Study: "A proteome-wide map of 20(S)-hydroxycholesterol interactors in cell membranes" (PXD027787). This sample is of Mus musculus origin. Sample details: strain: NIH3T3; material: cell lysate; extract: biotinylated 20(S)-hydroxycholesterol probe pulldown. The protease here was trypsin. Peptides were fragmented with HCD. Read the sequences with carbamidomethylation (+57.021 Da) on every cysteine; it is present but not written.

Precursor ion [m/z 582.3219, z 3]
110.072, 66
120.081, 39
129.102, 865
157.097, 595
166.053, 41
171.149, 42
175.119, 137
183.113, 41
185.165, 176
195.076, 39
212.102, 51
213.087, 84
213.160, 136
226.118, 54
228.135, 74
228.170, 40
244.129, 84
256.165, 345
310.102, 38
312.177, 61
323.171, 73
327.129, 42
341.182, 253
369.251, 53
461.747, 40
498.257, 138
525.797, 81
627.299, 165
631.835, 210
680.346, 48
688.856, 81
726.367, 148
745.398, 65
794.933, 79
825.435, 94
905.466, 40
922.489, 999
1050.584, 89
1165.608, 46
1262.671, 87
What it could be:
* (+43.01)-IVLNPDKPVVEWHR (fairly confident, 90%)
PTMs: carbamylation on the N-terminus | Molecular formula: C80H125N23O21 | Calculated mass: 1743.9420 Da | Error: +1.0 ppm | Bonds covered: 13 of 13 | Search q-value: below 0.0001 | Order taken from the database: none
Annotated peaks: 110.072 -> H immonium | 129.102 -> a1 | 157.097 -> b1 | 175.119 -> y1 | 185.165 -> int(VL-28) | 212.102 -> int(NP) | 213.087 -> int(PD) | 213.160 -> int(VL) | 228.135 -> int(LN) | 228.170 -> a2 | 244.129 -> int(DK) | 256.165 -> b2 | 312.177 -> y2 | 327.129 -> int(NPD) | 341.182 -> int(PDK) | 369.251 -> b3 | 461.747 -> y7^2+ | 498.257 -> y3 | 525.797 -> y8^2+ | 627.299 -> y4 | 631.835 -> y10^2+ | 680.346 -> y11-17^2+ | 688.856 -> y11^2+ | 726.367 -> y5 | 745.398 -> y12^2+ | 794.933 -> y13^2+ | 825.435 -> y6 | 905.466 -> y7-17 | 922.489 -> y7 | 1050.584 -> y8 | 1165.608 -> y9 | 1262.671 -> y10